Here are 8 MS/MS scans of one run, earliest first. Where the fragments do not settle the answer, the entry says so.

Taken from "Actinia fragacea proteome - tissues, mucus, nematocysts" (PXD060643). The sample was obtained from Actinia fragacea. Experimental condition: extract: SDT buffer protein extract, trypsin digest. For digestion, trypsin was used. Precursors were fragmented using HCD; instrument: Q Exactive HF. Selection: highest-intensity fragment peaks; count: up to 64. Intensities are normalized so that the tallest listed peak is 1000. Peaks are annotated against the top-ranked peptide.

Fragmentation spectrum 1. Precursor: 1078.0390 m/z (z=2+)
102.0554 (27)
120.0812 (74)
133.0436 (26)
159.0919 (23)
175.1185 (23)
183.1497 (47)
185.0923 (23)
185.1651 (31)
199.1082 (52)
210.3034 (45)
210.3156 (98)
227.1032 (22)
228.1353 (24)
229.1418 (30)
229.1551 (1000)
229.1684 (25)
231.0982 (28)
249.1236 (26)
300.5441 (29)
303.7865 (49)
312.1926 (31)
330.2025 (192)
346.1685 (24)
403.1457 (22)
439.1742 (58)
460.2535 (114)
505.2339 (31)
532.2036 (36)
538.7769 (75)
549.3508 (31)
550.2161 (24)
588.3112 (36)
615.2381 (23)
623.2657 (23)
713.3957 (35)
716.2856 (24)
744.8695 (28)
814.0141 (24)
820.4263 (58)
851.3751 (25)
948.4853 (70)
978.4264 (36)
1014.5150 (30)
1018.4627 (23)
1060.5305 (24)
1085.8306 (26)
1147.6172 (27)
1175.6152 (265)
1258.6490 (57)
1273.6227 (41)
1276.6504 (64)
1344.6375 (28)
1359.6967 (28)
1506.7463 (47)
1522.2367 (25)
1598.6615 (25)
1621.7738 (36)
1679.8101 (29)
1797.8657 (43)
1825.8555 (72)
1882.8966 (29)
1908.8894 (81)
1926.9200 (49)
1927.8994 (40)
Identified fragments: 229.1551 = y2 | 1175.6152 = b11 | 330.2025 = y3 | 1908.8894 = b18-H2O | 538.7769 = b10²⁺ | 120.0812 = immonium F | 1825.8555 = b17 | 948.4853 = b9 | 1276.6504 = b12 | 820.4263 = b8 | 1258.6490 = b12-H2O | 199.1082 = int(TP) | 1926.9200 = b18 | 1506.7463 = b14 | 1797.8657 = a17 | 588.3112 = b11²⁺ | 1621.7738 = b15 | 312.1926 = y3-H2O | 185.1651 = a2 | 744.8695 = b14-H2O²⁺ | 1359.6967 = b13-H2O | 231.0982 = int(TE) | 102.0554 = immonium E | 1147.6172 = a11 | 249.1236 = int(FT) | 228.1353 = int(LN) | 403.1457 = int(TEDG)
Rank 1: VLLNHGGEQQVTTEDGFTPI
Match probability: 90%
Modifications: none
Residues whose order the peaks leave open: V1-E8, T13-E14, G16-F17, P19-I20

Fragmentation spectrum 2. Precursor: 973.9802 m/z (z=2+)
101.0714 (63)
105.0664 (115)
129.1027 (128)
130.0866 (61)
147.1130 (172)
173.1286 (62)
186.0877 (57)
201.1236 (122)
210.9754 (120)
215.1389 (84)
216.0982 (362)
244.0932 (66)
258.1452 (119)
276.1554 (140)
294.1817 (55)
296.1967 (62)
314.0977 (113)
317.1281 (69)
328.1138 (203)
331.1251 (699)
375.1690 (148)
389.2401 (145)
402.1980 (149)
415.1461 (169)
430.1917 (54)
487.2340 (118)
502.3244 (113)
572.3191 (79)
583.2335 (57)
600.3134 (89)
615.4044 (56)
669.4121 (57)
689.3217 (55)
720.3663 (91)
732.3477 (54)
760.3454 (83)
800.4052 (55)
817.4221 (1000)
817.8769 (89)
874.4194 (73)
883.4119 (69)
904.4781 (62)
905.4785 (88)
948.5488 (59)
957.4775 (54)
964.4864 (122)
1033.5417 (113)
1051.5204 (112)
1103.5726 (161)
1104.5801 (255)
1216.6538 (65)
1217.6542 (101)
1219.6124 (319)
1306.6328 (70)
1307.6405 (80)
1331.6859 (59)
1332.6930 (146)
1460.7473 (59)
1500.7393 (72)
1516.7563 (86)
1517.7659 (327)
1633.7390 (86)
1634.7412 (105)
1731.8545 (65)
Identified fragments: 331.1251 = b3 | 216.0982 = b2 | 1517.7659 = y13 | 1104.5801 = y9 | 147.1130 = y1 | 402.1980 = a4 | 1332.6930 = y11 | 389.2401 = y3 | 276.1554 = y2 | 129.1027 = y1-H2O | 258.1452 = y2-H2O | 1033.5417 = y8 | 314.0977 = b3-NH3 | 502.3244 = y4 | 1217.6542 = y10 | 600.3134 = y10-H2O²⁺ | 1500.7393 = y13-NH3 | 244.0932 = int(QD) | 1731.8545 = y15 | 101.0714 = immonium Q | 904.4781 = y7 | 130.0866 = y1-NH3 | 1460.7473 = y12 | 186.0877 = int(GQ) | 615.4044 = y5 | 800.4052 = y14-NH3²⁺ | 430.1917 = b4
Rank 1: SQDVGQDLAQ(+0.98)C(+57.02)ELLIEK
Match probability: 65%
Other contenders: SQDVGQ(+0.98)DLAQC(+57.02)ELLIEK, probability 25%
The doubt is over which residue is modified.

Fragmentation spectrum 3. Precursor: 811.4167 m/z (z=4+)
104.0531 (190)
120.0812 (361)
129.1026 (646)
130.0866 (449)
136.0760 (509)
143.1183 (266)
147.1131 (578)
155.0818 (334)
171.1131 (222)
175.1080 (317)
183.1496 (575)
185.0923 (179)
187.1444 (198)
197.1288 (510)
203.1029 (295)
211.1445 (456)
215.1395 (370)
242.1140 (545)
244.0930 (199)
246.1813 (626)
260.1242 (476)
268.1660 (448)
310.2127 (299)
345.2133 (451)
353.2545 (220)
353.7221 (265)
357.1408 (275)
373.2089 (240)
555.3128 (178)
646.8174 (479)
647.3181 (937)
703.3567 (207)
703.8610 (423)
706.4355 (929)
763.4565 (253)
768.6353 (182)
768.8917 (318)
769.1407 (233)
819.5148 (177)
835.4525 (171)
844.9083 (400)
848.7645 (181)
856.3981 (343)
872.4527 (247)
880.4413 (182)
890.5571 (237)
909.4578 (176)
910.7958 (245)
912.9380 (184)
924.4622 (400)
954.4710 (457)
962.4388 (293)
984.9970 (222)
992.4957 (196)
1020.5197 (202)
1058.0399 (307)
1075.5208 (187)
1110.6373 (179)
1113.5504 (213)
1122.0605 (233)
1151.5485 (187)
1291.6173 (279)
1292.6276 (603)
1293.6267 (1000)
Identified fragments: 129.1026 = y1-H2O | 246.1813 = y2 | 147.1131 = y1 | 242.1140 = int(AST-H2O) | 260.1242 = int(AST) | 954.4710 = y26³⁺ | 130.0866 = y1-NH3 | 268.1660 = b3 | 844.9083 = y15²⁺ | 768.8917 = y28⁴⁺ iso1 | 1058.0399 = y19²⁺ | 962.4388 = y9 | 143.1183 = a2 | 872.4527 = y24³⁺ | 910.7958 = y25³⁺ | 373.2089 = int(ASTI) | 769.1407 = y28⁴⁺ iso2 | 1122.0605 = y20²⁺ | 171.1131 = b2 | 1113.5504 = y20-NH3²⁺ | 1020.5197 = y18-H2O²⁺ | 104.0531 = immonium M | 1075.5208 = y10 | 768.6353 = y28⁴⁺ | 848.7645 = y23³⁺
Rank 1: IGPLMDASTIQGQIKPC(+57.02)LDKLNADSDVDVK via the M+1 peak
Match probability: 85%
Modifications: carbamidomethylation on C17
Residues whose order the peaks leave open: I1-G2, S8-I10, G12-K15, P16-K20, N22-D28

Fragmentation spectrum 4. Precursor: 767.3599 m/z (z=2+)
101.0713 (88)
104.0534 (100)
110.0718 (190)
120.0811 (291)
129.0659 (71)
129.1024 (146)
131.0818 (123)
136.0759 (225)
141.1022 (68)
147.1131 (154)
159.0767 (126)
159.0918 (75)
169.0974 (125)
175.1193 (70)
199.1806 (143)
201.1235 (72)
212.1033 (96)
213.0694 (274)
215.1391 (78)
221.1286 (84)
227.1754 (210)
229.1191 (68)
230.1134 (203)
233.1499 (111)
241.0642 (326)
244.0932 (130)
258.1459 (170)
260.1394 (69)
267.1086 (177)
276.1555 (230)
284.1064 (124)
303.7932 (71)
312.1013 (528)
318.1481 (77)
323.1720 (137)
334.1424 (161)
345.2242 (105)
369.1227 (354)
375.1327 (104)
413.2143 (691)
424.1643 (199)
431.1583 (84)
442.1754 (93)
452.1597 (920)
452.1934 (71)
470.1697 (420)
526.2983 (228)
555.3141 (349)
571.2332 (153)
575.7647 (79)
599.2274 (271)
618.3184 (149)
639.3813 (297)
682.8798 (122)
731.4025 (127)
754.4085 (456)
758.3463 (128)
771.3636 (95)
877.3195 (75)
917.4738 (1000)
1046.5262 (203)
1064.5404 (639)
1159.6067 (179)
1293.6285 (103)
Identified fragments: 917.4738 = y7 | 452.1597 = b5-H2O | 413.2143 = y3 | 1064.5404 = y8 | 312.1013 = b3 | 754.4085 = y6 | 470.1697 = b5 | 369.1227 = b4 | 241.0642 = b2 | 639.3813 = y5 | 120.0811 = immonium F | 213.0694 = a2 | 599.2274 = b6-H2O | 276.1555 = y2 | 526.2983 = y4 | 136.0759 = immonium Y | 227.1754 = int(LL) | 1046.5262 = y8-H2O | 230.1134 = int(AGT) | 110.0718 = immonium H | 267.1086 = int(HE) | 258.1459 = y2-H2O | 147.1131 = y1 | 129.1024 = y1-H2O | 199.1806 = int(LL-CO) | 758.3463 = prec-H2O²⁺ | 159.0767 = int(GT) | 169.0974 = int(PA) | 284.1064 = a3 | 131.0818 = int(GT-CO) | 212.1033 = int(AGT-H2O) | 442.1754 = a5 | 101.0713 = int(AG-CO) | 877.3195 = b8-H2O | 201.1235 = int(DL-CO) | 129.0659 = int(AG) | 229.1191 = int(DL) | 141.1022 = int(PA-CO)
Rank 1: C(+39.99)PAGTFYDLLHEK
Match probability: 75%

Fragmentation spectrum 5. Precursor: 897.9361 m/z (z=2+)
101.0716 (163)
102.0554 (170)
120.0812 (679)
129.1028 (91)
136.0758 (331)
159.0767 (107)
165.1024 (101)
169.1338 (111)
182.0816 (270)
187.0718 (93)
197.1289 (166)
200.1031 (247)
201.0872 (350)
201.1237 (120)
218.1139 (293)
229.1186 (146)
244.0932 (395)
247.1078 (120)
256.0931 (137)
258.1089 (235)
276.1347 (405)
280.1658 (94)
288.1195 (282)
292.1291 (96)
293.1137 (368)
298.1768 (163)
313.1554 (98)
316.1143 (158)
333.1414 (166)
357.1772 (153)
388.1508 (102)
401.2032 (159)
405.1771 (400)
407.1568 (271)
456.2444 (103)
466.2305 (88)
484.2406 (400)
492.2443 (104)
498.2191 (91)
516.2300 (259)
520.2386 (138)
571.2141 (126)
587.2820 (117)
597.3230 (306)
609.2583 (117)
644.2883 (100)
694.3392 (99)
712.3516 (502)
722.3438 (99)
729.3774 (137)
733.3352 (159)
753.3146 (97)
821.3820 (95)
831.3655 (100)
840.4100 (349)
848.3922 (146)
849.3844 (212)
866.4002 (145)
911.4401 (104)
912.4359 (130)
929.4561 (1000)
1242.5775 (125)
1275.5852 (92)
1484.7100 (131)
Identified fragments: 929.4561 = y9 | 120.0812 = immonium F | 276.1347 = b2 | 484.2406 = int(PVTGE) | 405.1771 = b3 | 201.0872 = y2-NH3 | 597.3230 = int(PVTGEL) | 218.1139 = y2 | 288.1195 = int(TGE) | 200.1031 = y2-H2O | 849.3844 = b7-NH3 | 102.0554 = immonium E | 333.1414 = y3 | 101.0716 = immonium Q | 298.1768 = int(SLP) | 401.2032 = int(TGEL) | 733.3352 = y7 | 316.1143 = y3-NH3 | 357.1772 = int(LDQ) | 848.3922 = b7-H2O | 866.4002 = b7 | 912.4359 = y9-NH3 | 911.4401 = y9-H2O | 388.1508 = b3-NH3 | 753.3146 = b6 | 280.1658 = int(SLP-H2O)
Rank 1: FQEFNSLPVTGELDQA
Match probability: 90%
Modifications: none
Residues whose order the peaks leave open: F1-Q2, F4-S6, P8-V9, T10-L13, Q15-A16

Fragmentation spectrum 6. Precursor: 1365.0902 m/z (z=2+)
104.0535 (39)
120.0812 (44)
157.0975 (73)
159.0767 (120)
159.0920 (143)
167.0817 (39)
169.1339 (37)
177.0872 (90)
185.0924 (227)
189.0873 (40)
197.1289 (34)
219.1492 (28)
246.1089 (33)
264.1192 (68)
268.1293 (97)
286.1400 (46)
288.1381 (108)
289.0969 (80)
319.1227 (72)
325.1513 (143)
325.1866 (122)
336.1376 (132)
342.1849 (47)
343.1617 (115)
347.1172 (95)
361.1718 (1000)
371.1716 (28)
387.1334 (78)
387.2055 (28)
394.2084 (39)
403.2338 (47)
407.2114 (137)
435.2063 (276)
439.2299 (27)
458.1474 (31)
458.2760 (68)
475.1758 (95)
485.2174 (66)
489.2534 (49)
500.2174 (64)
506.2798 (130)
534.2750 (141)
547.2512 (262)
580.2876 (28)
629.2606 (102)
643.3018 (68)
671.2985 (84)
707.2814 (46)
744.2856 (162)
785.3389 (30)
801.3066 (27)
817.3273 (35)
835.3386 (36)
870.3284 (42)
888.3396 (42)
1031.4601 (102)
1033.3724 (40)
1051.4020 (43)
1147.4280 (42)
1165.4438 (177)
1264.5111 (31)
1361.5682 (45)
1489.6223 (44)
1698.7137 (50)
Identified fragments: 361.1718 = y4 | 435.2063 = b4 | 547.2512 = y5 | 185.0924 = int(PS) | 744.2856 = int(PEC(+57.02)LED) | 159.0920 = immonium W | 534.2750 = b5 | 407.2114 = a4 | 336.1376 = int(GMF) | 506.2798 = a5 | 325.1866 = int(PVQ) | 159.0767 = y2-H2O | 343.1617 = y4-H2O | 288.1381 = b3 | 629.2606 = int(PEC(+57.02)LE) | 1031.4601 = y9 | 268.1293 = int(PST-H2O) | 347.1172 = int(C(+57.02)W) | 475.1758 = int(QC(+57.02)W) | 177.0872 = y2 | 671.2985 = int(PVQC(+57.02)W) | 289.0969 = int(QC(+57.02)) | 387.1334 = int(PEC(+57.02)) | 157.0975 = b2 | 319.1227 = int(C(+57.02)W-CO) | 264.1192 = y3 | 485.2174 = int(PVQC(+57.02)) | 500.2174 = int(PEC(+57.02)L) | 1698.7137 = b15 | 286.1400 = int(PST) | 707.2814 = y6 | 120.0812 = immonium F | 189.0873 = int(ST) | 167.0817 = int(PS-H2O) | 104.0535 = immonium M | 169.1339 = int(VP-CO) | 835.3386 = y7 | 817.3273 = y7-H2O | 197.1289 = int(VP) | 246.1089 = y3-H2O | 371.1716 = int(WPS) | 439.2299 = int(NPVQ)
Rank 1: VGMFVPEC(+57.02)LEDGSYNPVQC(+57.02)WPSTG
Match probability: 90%
Modifications: carbamidomethylation on C8 and carbamidomethylation on C19
Residues whose order the peaks leave open: V1-G2, P6-N15, P16-V17, T23-G24

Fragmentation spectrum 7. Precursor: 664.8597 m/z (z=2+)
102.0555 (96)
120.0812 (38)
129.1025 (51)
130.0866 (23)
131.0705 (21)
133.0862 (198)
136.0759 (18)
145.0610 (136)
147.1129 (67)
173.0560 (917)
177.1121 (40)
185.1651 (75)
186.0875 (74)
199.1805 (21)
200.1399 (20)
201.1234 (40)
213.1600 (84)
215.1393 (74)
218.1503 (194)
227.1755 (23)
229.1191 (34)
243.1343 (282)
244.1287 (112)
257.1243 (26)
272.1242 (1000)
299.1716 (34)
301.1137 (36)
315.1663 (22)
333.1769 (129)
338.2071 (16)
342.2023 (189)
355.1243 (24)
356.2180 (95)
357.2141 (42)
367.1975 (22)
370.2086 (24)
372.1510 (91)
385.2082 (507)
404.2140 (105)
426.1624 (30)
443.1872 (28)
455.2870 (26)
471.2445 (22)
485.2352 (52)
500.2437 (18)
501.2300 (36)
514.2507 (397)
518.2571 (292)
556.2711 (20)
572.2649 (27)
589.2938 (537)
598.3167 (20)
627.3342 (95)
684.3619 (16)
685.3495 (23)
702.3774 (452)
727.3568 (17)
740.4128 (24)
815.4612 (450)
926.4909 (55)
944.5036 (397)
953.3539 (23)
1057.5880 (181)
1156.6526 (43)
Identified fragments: 272.1242 = b2 | 173.0560 = b1 | 589.2938 = y6 | 385.2082 = b3 | 702.3774 = y7 | 815.4612 = y8 | 944.5036 = y9 | 514.2507 = b4 | 518.2571 = y5 | 243.1343 = int(LE) | 218.1503 = y2 | 342.2023 = int(VLE) | 1057.5880 = y10 | 145.0610 = a1 | 333.1769 = y3 | 244.1287 = a2 | 404.2140 = y4 | 102.0555 = immonium E | 627.3342 = b5 | 356.2180 = int(LEL) | 372.1510 = int(ANAD) | 213.1600 = int(VL) | 185.1651 = int(VL-CO) | 215.1393 = int(LE-CO) | 186.0875 = int(AN) | 147.1129 = y1 | 926.4909 = y9-H2O | 129.1025 = y1-H2O | 1156.6526 = y11 | 357.2141 = a3 | 201.1234 = y2-NH3 | 301.1137 = int(NAD) | 501.2300 = y5-NH3 | 299.1716 = int(IAN) | 572.2649 = y6-NH3 | 257.1243 = int(ANA) | 455.2870 = int(VLEL) | 370.2086 = int(IANA) | 740.4128 = b6 | 685.3495 = y7-NH3 | 227.1755 = int(LI) | 130.0866 = y1-NH3 | 367.1975 = b3-H2O | 315.1663 = y3-H2O | 199.1805 = int(LI-CO) | 200.1399 = y2-H2O | 500.2437 = y5-H2O | 338.2071 = int(LEL-H2O) | 684.3619 = y7-H2O
Rank 1: (+43.01)-EVLELIANADAK
Match probability: 90%
Modifications: carbamylation on the N-terminus
Residues whose order the peaks leave open: none

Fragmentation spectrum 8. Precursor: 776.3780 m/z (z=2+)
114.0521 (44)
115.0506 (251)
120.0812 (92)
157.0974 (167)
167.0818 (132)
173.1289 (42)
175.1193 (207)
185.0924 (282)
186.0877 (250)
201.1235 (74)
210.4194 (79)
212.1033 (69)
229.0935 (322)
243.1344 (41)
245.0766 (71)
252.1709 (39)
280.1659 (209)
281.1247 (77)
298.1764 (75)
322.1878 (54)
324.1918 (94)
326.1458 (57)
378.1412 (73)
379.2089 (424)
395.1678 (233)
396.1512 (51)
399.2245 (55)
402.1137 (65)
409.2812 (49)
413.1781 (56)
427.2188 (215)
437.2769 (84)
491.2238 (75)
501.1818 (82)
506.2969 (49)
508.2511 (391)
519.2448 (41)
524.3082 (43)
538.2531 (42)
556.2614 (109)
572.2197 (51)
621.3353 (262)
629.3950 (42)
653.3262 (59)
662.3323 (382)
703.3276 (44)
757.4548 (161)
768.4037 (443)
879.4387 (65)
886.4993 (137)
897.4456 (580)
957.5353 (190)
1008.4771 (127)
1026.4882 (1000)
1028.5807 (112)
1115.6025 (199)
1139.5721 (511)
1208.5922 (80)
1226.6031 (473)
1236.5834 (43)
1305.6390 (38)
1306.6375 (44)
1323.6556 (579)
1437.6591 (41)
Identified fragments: 1026.4882 = y8 | 897.4456 = y7 | 1323.6556 = y11 | 1139.5721 = y9 | 1226.6031 = y10 | 768.4037 = y6 | 379.2089 = y3 | 508.2511 = y4 | 662.3323 = y11²⁺ | 229.0935 = b2 | 185.0924 = int(PS) | 621.3353 = y5 | 115.0506 = b1 | 395.1678 = b4-H2O | 427.2188 = int(PSLE) | 280.1659 = int(PSL-H2O) | 175.1193 = y1 | 157.0974 = int(PS-CO) | 167.0818 = int(PS-H2O) | 1008.4771 = y8-H2O | 556.2614 = int(PSLEE) | 120.0812 = immonium F | 1208.5922 = y10-H2O | 298.1764 = int(PSL) | 491.2238 = y4-NH3 | 201.1235 = int(SL) | 212.1033 = int(NP) | 879.4387 = y7-H2O | 653.3262 = y11-H2O²⁺ | 326.1458 = b3 | 413.1781 = b4 | 322.1878 = y2 | 396.1512 = b4-NH3 | 1306.6375 = y11-NH3 | 703.3276 = int(PSLEEF) | 173.1289 = int(SL-CO) | 519.2448 = int(LEEF) | 243.1344 = int(LE) | 1305.6390 = y11-H2O
Rank 1: (+43.01)-ANPSLEEFIEGFR
Match probability: 90%
Modifications: carbamylation on the N-terminus
Residues whose order the peaks leave open: none